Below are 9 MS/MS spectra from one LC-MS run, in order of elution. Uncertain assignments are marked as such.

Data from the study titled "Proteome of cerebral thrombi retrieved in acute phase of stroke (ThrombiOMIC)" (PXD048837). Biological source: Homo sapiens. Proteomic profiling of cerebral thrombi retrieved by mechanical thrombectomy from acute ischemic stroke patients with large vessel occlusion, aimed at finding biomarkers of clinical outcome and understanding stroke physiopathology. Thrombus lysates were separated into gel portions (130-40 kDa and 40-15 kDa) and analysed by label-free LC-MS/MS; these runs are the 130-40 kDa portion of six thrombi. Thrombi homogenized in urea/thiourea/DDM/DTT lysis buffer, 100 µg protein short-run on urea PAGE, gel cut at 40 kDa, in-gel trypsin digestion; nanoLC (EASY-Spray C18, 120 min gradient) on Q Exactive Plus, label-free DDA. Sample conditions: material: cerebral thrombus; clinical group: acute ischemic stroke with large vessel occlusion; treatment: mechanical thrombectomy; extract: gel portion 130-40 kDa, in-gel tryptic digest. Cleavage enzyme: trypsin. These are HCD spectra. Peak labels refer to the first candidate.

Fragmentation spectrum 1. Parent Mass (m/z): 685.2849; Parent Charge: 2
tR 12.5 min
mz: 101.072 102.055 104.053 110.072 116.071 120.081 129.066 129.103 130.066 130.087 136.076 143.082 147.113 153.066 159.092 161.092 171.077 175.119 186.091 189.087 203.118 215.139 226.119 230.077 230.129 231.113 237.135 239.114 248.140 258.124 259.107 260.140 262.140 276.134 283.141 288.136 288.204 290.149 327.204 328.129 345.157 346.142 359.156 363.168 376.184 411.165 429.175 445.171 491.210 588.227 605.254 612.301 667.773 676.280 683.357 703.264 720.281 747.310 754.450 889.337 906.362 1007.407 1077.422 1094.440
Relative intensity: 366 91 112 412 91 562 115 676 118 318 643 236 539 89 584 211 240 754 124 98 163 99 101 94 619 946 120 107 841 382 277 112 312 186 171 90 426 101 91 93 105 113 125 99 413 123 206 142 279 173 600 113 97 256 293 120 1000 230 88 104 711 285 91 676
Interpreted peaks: 101.072: a1, 120.081: imm F, 129.103: y1-H2O, 130.087: y1-NH3, 147.113: y1, 159.092: imm W, 161.092: internal ST-CO, 171.077: internal ST-H2O, 189.087: internal ST, 230.077: internal DN, 248.140: a2, 258.124: b2-H2O, 259.107: b2-NH3, 260.140: internal TW-CO, 262.140: y2, 276.134: b2, 288.136: internal TW, 345.157: b3-H2O, 346.142: b3-NH3, 359.156: y3-NH3, 363.168: b3, 376.184: y3, 445.171: y7-NH3 2+, 491.210: y4, 588.227: y5-NH3, 605.254: y5, 676.280: p-H2O 2+, 720.281: y6, 747.310: b6-H2O, 889.337: y7-NH3, 906.362: y7, 1007.407: y8, 1077.422: y9-NH3, 1094.440: y9
Best hit: QFSTWDNDNDK
Estimated confidence: very high, 99%
Protein: Fibrinogen gamma chain (FGG, P02679)
Residues: 337-347
Residues the ladder does not order: Q1-F2

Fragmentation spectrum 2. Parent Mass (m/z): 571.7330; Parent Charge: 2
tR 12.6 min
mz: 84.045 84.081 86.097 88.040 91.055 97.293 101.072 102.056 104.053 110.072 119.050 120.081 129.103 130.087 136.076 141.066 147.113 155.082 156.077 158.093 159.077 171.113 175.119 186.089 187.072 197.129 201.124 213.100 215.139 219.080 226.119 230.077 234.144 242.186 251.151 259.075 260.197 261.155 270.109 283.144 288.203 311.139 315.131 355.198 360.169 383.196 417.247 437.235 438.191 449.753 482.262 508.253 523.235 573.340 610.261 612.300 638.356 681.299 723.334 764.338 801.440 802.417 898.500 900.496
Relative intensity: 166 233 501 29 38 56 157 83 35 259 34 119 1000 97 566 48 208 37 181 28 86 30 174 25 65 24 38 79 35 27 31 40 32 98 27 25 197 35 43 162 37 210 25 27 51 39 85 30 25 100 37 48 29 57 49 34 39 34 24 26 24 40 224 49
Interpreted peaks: 84.045: imm E-H2O, 101.072: imm Q, 102.056: imm E, 104.053: imm M, 110.072: imm H, 120.081: imm F, 136.076: imm Y, 156.077: y1, 159.077: a2, 187.072: b2, 213.100: y2, 315.131: b3, 360.169: y3, 523.235: y4, 610.261: y5, 681.299: y6, 764.338: y7-CH4SO
Best hit: GEQM[+15.9949]ASYFGH
Estimated confidence: high, 95%
Protein: Integrin alpha-IIb (ITGA2B, P08514)
Residues: 313-322
Residues the ladder does not order: G1-E2

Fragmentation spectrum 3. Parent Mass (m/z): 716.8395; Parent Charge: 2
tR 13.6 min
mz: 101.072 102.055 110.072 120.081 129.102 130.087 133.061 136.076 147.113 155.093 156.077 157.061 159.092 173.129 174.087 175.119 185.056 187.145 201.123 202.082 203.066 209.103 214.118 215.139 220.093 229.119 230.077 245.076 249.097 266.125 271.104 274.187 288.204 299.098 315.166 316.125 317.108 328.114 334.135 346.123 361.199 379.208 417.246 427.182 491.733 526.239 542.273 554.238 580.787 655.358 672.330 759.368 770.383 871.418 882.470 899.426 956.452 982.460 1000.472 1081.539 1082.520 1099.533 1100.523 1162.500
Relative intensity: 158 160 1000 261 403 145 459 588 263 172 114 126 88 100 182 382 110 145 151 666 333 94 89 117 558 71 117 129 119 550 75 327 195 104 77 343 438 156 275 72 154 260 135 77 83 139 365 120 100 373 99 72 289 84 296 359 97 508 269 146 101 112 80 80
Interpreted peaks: 101.072: imm Q, 102.055: imm E, 110.072: imm H, 133.061: y1, 136.076: imm Y, 173.129: internal TV-CO, 201.123: internal TV, 202.082: y2-H2O, 203.066: y2-NH3, 214.118: internal VN, 220.093: y2, 229.119: internal ID, 245.076: internal DE, 249.097: b2-NH3, 266.125: b2, 315.166: internal TVN, 316.125: y3-H2O, 317.108: y3-NH3, 328.114: internal DET-H2O, 334.135: y3, 346.123: internal DET, 361.199: b3-H2O, 379.208: b3, 491.733: b8-H2O 2+, 542.273: b4, 655.358: b5, 770.383: b6, 899.426: b7, 982.460: b8-H2O, 1000.472: b8, 1081.539: b9-H2O, 1082.520: b9-NH3, 1099.533: b9
Best hit: HQLYIDETVNSN
Estimated confidence: very high, 99%
Protein: Fibrinogen beta chain (FGB, P02675)
Residues: 179-190
Residues the ladder does not order: H1-Q2

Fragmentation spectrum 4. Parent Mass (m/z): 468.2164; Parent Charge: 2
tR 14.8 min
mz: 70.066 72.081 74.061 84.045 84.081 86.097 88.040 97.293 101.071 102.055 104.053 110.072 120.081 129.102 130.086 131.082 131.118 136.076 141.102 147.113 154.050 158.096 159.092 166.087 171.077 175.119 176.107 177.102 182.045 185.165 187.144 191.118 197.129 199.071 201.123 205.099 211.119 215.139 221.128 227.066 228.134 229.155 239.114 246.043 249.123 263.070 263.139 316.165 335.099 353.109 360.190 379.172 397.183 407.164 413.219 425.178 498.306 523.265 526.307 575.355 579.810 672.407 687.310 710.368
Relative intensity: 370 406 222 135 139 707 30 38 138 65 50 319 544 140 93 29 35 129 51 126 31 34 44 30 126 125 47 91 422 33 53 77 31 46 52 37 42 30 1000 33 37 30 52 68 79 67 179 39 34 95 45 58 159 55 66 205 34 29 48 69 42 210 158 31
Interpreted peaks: -
Best hit: none found

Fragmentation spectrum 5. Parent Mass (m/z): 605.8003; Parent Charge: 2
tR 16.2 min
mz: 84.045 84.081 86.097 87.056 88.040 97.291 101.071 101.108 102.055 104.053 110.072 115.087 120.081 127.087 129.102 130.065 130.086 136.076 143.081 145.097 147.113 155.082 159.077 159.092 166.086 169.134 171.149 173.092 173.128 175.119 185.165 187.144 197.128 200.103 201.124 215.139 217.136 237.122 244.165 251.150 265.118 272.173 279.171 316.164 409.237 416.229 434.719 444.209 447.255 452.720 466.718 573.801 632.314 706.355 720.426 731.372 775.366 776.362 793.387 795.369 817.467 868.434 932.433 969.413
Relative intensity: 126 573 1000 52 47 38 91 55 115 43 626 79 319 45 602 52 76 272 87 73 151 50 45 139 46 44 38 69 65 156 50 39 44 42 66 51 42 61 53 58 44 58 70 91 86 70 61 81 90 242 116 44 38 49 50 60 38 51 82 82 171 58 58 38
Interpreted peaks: 84.045: imm E-H2O, 84.081: imm K-NH3, 86.097: imm L/I, 87.056: imm N, 101.108: a1, 102.055: imm E, 104.053: imm M, 110.072: imm H, 120.081: imm F, 136.076: imm Y, 166.086: y1, 279.171: y2, 416.229: y3, 466.718: b7 2+, 573.801: p-CH4SO 2+, 731.372: b6-CH4SO, 795.369: b6, 868.434: b7-CH4SO, 932.433: b7, 969.413: y7
Best hit: KLENM[+15.9949]YHLF
Estimated confidence: moderate, 65%

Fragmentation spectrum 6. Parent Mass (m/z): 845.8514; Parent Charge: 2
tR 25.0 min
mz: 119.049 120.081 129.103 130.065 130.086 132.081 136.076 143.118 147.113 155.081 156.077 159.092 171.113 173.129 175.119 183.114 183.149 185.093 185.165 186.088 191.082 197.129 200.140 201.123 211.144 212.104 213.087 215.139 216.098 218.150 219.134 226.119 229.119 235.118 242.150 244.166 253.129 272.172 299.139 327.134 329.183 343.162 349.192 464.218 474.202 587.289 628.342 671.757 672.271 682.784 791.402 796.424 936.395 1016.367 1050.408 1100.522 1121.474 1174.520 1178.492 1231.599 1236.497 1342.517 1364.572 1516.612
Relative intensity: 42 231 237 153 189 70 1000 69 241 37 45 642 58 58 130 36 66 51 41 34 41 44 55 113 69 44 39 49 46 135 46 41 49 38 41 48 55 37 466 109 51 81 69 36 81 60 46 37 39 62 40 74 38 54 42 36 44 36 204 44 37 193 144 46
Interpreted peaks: 129.103: y1-H2O, 130.086: y1-NH3, 136.076: imm Y, 147.113: y1, 159.092: imm W, 186.088: internal GQ, 200.140: y2-H2O, 201.123: y2-NH3, 218.150: y2, 299.139: a2, 327.134: b2, 349.192: y3, 672.271: y5, 682.784: y11 2+, 936.395: y7, 1121.474: y9, 1178.492: y10, 1342.517: b10, 1364.572: y11
Best hit: YYWGGQYTWDMAK and a sodium ion in place of a proton (+21.982 Da), position not fixed by the fragments
Estimated confidence: high, 90%
Protein: Fibrinogen beta chain (FGB, P02675)
Residues: 446-458

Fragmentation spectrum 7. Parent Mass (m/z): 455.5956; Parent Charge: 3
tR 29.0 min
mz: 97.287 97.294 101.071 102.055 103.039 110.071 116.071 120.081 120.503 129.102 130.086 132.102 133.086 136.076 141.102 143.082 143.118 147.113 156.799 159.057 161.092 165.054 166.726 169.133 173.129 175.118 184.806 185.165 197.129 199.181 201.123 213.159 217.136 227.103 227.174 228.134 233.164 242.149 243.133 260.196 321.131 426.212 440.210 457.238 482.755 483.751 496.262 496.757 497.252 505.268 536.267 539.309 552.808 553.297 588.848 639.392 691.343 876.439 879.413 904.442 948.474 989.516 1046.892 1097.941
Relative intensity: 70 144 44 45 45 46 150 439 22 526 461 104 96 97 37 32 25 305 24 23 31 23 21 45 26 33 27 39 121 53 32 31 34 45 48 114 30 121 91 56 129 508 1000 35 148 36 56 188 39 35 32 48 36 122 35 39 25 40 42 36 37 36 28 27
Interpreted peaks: 129.102: y1-H2O, 130.086: y1-NH3, 147.113: y1, 161.092: a2, 260.196: y2, 539.309: y9 2+, 588.848: y10 2+, 879.413: b8
Best hit: STVLTIPEIIIK with a calcium ion in place of two protons (+37.947 Da); the site is not settled
Estimated confidence: very low, 30%
Alternatives: TSGGSRFLWLLK - very low, 5%
The evidence is split between these peptides.

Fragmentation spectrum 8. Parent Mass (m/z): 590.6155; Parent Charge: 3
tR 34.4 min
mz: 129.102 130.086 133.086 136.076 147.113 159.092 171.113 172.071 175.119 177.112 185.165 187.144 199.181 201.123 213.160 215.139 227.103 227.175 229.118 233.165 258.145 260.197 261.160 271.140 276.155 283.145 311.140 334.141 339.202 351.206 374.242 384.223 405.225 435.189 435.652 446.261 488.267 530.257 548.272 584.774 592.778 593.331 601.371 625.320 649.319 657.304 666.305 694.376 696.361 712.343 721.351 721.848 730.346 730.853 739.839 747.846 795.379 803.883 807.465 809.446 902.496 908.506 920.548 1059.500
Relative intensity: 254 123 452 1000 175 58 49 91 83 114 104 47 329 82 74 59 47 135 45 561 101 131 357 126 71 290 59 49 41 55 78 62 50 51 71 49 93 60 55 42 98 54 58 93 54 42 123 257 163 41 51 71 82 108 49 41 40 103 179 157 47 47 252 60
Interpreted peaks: 129.102: y1-H2O, 130.086: y1-NH3, 136.076: imm Y, 147.113: y1, 258.145: y2-H2O, 276.155: y2, 283.145: a2, 311.140: b2, 721.351: y13-H2O 2+, 721.848: y13-NH3 2+, 730.346: y13 2+, 730.853: y13 2+ M+1, 795.379: y14-NH3 2+, 803.883: y14 2+
Best hit: YFYTGAEILGLIDEK, carrying a calcium ion in place of two protons (+37.947 Da) at an undetermined site
Estimated confidence: low, 40%

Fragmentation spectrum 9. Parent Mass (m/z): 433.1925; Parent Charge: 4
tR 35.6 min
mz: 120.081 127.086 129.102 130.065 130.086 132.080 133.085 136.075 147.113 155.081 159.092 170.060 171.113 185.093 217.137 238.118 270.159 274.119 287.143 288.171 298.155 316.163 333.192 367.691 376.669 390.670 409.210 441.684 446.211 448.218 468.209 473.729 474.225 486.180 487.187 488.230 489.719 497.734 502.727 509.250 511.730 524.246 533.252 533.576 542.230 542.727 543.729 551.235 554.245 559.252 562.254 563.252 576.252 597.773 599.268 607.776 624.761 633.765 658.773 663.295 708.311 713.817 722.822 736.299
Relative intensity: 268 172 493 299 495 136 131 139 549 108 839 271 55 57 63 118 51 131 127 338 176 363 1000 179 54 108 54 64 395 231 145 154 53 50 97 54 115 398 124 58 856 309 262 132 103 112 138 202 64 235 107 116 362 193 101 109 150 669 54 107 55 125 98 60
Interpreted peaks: 129.102: y1-H2O, 130.086: y1-NH3, 147.113: y1, 159.092: imm W, 316.163: y2-NH3, 333.192: y2, 448.218: y3, 486.180: y7-NH3 2+, 542.230: y8-H2O 2+, 542.727: y8-NH3 2+, 551.235: y8 2+, 559.252: y4-H2O, 599.268: y9-NH3 2+, 607.776: y9 2+, 663.295: y10-H2O 2+, 713.817: y11-H2O 2+, 722.822: y11 2+
Best hit: MGPTELLIEMEDWK, carrying a calcium ion in place of two protons (+37.947 Da) at an undetermined site
Estimated confidence: high, 90%
Protein: Fibrinogen beta chain (FGB, P02675)
Residues: 335-348